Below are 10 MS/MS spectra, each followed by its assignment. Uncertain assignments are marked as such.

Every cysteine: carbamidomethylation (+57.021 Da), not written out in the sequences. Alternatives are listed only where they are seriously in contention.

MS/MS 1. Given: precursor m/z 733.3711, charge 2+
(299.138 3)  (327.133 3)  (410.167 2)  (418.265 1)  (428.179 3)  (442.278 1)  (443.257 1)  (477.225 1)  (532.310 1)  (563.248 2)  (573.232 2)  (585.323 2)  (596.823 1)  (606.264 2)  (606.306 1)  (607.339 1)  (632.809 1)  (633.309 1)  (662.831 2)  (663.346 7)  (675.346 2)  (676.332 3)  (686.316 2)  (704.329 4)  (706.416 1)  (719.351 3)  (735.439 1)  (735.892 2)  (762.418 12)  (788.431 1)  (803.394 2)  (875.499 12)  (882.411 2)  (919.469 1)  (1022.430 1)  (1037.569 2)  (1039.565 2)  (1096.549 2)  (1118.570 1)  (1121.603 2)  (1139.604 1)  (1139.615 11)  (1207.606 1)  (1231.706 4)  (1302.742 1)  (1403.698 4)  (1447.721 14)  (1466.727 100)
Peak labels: [(299.138, "a2"), (327.133, "b2"), (410.167, "b3-H2O"), (418.265, "y3"), (428.179, "b3"), (532.310, "y4"), (573.232, "b4-H2O"), (663.346, "y5"), (676.332, "a5"), (686.316, "b5-H2O"), (704.329, "b5"), (762.418, "y6"), (803.394, "b6"), (875.499, "y7"), (1121.603, "y9-H2O"), (1139.615, "y9")]
Sequence: YYTYLVMNK(+86.04)GK (0.90)
Monoisotopic mass: 1464.7323 Da
Error: -3.2 ppm
Precursor neutral mass: 1464.728 Da
Order not shown by the fragments: K9-K11

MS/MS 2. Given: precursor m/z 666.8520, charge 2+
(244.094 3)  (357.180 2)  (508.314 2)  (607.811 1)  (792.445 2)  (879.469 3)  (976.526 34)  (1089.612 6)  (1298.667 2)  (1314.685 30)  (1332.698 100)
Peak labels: [(244.094, "b2"), (357.180, "b3"), (508.314, "y3"), (792.445, "y5"), (879.469, "y6"), (976.526, "y7"), (1089.612, "y8"), (1332.698, "precursor")]
Sequence: ENLPSHFK(+86.04)FK (0.85) / another sequence or form (0.15)
Monoisotopic mass: 1331.6874 Da
Error: +1.5 ppm
Precursor neutral mass: 1331.689 Da
Order not shown by the fragments: E1-N2, H6-F7, K8-K10

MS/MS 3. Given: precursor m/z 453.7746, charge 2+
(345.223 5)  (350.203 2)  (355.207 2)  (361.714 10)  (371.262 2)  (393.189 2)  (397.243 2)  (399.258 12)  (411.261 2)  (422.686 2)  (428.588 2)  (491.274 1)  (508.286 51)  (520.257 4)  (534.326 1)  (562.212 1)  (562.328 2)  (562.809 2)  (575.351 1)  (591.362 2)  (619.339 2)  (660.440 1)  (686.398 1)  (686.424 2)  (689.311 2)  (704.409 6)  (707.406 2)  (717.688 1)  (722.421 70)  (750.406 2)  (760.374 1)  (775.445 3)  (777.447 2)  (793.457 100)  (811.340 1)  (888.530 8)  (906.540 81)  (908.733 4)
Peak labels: [(345.223, "y3"), (361.714, "y5^2+"), (371.262, "a3"), (399.258, "b3"), (508.286, "y4"), (534.326, "a4"), (562.328, "b4"), (619.339, "b5"), (722.421, "y5"), (793.457, "y6"), (906.540, "precursor")]
Sequence: IAK(+86.04)YGIR (0.90)
Monoisotopic mass: 905.5335 Da
Error: +1.3 ppm
Precursor neutral mass: 905.535 Da
Order not shown by the fragments: I6-R7

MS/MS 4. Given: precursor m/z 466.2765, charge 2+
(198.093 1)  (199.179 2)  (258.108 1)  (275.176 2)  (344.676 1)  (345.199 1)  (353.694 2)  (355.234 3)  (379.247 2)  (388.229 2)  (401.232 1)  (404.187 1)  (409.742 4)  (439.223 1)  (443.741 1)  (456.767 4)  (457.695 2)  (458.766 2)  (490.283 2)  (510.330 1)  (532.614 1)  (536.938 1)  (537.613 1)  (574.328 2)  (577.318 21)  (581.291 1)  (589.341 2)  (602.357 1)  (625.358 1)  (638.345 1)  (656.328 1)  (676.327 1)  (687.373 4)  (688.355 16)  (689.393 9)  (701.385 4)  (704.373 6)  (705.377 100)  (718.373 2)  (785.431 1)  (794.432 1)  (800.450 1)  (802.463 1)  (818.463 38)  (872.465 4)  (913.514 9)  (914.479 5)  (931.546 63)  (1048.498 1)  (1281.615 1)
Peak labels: [(199.179, "a2"), (344.676, "y5-NH3^2+"), (355.234, "b3"), (409.742, "y6^2+"), (490.283, "y3"), (577.318, "y4"), (687.373, "y5-H2O"), (688.355, "y5-NH3"), (705.377, "y5"), (785.431, "b6"), (800.450, "y6-H2O"), (818.463, "y6"), (931.546, "precursor")]
Sequence: ILQSK(+86.04)EK (0.75) / ILQSKEK(+86.04) (0.10)
These differ only in where the modification sits.
Precursor neutral mass: 930.538 Da

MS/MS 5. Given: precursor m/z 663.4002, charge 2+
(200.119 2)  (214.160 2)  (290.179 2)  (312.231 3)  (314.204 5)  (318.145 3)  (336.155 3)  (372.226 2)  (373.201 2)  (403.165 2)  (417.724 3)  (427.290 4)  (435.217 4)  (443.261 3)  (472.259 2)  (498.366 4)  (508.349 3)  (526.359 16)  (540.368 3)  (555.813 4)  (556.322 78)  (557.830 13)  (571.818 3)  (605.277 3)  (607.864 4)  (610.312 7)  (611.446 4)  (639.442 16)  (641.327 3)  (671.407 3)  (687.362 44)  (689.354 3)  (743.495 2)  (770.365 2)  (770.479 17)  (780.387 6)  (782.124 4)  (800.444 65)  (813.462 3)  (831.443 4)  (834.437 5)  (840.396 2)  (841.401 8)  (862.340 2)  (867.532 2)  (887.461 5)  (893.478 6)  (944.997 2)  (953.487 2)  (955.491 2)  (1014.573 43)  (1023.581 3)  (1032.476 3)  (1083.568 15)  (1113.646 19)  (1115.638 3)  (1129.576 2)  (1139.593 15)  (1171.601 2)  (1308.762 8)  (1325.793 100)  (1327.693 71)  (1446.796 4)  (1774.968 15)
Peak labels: [(312.231, "b3"), (427.290, "internal VK(+86.04)L"), (498.366, "a4"), (508.349, "b4-H2O"), (526.359, "b4"), (556.322, "y5"), (611.446, "a5"), (639.442, "b5"), (687.362, "y6"), (770.479, "b6"), (800.444, "y7"), (867.532, "b7"), (1014.573, "y8"), (1113.646, "y9"), (1325.793, "precursor")]
Sequence: LVVK(+86.04)LMPNGLR (0.90)
Monoisotopic mass: 1324.7901 Da
Error: -3.2 ppm
Precursor neutral mass: 1324.786 Da
Order not shown by the fragments: L1-V2, N8-R11

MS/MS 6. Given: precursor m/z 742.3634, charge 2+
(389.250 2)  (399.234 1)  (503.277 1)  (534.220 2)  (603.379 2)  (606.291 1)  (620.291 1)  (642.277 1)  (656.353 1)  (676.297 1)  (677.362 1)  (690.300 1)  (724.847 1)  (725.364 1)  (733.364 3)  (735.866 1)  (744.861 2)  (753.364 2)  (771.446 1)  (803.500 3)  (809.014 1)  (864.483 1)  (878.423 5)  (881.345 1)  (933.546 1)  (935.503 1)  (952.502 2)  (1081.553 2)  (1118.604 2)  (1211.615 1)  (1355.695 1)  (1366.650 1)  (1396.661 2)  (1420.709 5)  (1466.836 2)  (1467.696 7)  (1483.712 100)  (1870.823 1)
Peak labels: [(389.250, "y3"), (603.379, "y4"), (733.364, "precursor-H2O^2+"), (803.500, "y6"), (881.345, "b8"), (1118.604, "y9")]
Sequence: SYDDAESLK(+86.04)TLR (0.40) / another sequence or form (0.60)
Precursor neutral mass: 1482.712 Da

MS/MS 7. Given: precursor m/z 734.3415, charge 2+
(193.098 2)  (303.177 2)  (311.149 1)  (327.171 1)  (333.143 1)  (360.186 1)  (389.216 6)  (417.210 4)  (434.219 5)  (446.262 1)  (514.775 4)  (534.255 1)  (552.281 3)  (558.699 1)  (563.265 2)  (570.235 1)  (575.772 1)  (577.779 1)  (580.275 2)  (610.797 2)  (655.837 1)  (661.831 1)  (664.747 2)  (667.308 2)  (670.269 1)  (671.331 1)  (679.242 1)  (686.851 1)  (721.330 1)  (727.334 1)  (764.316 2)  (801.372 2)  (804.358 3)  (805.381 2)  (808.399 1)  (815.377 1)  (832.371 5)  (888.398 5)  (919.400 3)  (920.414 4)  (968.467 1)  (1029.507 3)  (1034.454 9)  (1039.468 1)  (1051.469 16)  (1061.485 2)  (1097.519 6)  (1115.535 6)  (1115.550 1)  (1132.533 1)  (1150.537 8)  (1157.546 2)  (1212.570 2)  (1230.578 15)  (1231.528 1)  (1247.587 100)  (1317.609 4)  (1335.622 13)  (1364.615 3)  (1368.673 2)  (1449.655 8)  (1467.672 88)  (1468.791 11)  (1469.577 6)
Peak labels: [(193.098, "a2"), (389.216, "a4"), (417.210, "b4"), (434.219, "y3"), (552.281, "a5"), (563.265, "y4"), (575.772, "y9^2+"), (580.275, "b5"), (667.308, "b6"), (801.372, "y6"), (804.358, "b7"), (888.398, "y7"), (1034.454, "b9"), (1051.469, "y8"), (1132.533, "y9-H2O"), (1150.537, "y9"), (1230.578, "b10-H2O"), (1247.587, "y10"), (1317.609, "b11-H2O"), (1335.622, "b11"), (1467.672, "precursor")]
Sequence: GYPVYSHTEK(+86.04)SN (0.90)
Monoisotopic mass: 1466.6678 Da
Error: +0.5 ppm
Precursor neutral mass: 1466.668 Da
Cleavage: one end was not made by the enzyme
Order not shown by the fragments: G1-Y2, K10-S11

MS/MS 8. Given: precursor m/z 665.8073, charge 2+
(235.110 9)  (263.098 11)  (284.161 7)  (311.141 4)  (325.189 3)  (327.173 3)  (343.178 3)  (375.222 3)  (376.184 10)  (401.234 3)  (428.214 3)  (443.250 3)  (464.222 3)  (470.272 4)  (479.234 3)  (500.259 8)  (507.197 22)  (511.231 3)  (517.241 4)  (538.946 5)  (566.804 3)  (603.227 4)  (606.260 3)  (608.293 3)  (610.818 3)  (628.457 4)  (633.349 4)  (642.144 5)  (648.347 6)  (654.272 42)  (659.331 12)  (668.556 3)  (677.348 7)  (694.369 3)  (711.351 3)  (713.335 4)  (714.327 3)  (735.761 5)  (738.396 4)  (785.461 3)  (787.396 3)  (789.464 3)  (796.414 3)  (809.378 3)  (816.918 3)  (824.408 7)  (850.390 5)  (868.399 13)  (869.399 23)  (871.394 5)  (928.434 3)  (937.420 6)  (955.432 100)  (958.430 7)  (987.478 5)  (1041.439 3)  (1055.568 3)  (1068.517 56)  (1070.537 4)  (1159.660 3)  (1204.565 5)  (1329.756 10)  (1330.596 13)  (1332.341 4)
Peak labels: [(235.110, "a2"), (263.098, "b2"), (376.184, "b3"), (507.197, "y4"), (608.293, "y9^2+"), (654.272, "y5"), (659.331, "b5-H2O"), (677.348, "b5"), (824.408, "b6"), (868.399, "y6"), (937.420, "y7-H2O"), (955.432, "y7"), (987.478, "b7"), (1068.517, "y8")]
Sequence: DFLSK(+86.04)FYMGH (0.90)
Monoisotopic mass: 1329.6064 Da
Error: -4.7 ppm
Precursor neutral mass: 1329.600 Da
Cleavage: one end was not made by the enzyme
Order not shown by the fragments: M8-H10

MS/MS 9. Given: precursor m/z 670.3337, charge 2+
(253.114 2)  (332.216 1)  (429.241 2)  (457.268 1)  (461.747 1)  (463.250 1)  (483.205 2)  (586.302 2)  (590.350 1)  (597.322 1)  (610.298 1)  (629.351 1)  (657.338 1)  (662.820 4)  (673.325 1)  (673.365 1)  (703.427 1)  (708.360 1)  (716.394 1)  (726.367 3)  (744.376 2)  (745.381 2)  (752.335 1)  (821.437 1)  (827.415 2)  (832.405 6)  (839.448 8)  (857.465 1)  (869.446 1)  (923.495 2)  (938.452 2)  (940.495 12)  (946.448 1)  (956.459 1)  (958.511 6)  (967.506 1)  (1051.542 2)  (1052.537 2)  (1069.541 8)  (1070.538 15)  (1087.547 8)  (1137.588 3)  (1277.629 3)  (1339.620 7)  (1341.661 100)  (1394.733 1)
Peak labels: [(253.114, "y2"), (429.241, "b7^2+"), (457.268, "b3"), (483.205, "y4"), (586.302, "b4"), (629.351, "a5"), (657.338, "b5"), (726.367, "b6-H2O"), (744.376, "b6"), (839.448, "b7-H2O"), (857.465, "b7"), (940.495, "b8-H2O"), (958.511, "b8"), (1069.541, "b9-H2O"), (1070.538, "b9-NH3"), (1087.547, "b9")]
Sequence: EK(+86.04)LEASITEYA (0.65) / another sequence or form (0.35)
Precursor neutral mass: 1338.653 Da

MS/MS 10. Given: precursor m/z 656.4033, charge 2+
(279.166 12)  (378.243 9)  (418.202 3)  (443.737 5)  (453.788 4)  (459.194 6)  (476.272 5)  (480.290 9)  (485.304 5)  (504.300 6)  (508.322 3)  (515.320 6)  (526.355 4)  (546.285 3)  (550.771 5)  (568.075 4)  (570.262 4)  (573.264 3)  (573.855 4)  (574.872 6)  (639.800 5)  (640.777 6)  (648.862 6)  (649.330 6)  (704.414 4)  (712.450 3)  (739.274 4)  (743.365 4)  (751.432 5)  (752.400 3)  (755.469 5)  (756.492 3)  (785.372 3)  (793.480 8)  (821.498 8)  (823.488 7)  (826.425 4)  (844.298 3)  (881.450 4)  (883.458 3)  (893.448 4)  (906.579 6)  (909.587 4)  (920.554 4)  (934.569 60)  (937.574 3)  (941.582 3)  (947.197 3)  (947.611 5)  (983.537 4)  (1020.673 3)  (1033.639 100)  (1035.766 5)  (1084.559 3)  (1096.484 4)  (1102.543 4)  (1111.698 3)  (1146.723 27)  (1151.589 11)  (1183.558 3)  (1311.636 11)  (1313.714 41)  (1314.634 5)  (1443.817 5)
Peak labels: [(279.166, "y2"), (378.243, "y3"), (508.322, "b9-H2O^2+"), (573.855, "b10^2+"), (704.414, "b6-H2O"), (821.498, "b7"), (906.579, "a8"), (934.569, "b8"), (941.582, "y7"), (1033.639, "b9"), (1111.698, "y9"), (1146.723, "b10")]
Sequence: VTGLHK(+86.04)VIVLF (0.90)
Monoisotopic mass: 1310.7962 Da
Error: -3.2 ppm
Precursor neutral mass: 1310.792 Da
Cleavage: one end was not made by the enzyme
Order not shown by the fragments: V1-T2, G3-L4, H5-V7

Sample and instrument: The specimen is from Mus musculus. Proteins were cut into peptides with trypsin. Acquisition instrument: timsTOF Pro. Charge deconvolution was applied to those fragments whose charge was readable.